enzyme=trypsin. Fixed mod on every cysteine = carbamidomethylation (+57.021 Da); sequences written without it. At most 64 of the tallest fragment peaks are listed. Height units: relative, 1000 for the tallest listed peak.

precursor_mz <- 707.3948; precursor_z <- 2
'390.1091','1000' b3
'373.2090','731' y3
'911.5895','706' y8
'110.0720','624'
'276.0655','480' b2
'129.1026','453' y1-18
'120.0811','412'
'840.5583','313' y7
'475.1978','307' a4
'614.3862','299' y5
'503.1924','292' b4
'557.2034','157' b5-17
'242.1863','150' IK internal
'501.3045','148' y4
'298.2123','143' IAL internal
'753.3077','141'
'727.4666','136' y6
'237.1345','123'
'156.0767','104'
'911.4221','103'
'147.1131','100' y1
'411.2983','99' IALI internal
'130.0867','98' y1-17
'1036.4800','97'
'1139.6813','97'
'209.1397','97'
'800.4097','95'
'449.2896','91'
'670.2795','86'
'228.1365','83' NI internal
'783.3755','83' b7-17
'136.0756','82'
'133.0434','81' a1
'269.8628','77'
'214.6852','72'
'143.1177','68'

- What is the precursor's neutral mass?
  The neutral mass is 1412.775 Da, from (m/z − 1.00728) × 2.

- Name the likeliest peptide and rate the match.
  #1 CDNIALIIKPEK (confidence 99%)

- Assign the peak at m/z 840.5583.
  mz=840.5583; ion=y7; description=the last 7 residues (LIIKPEK), charge 1+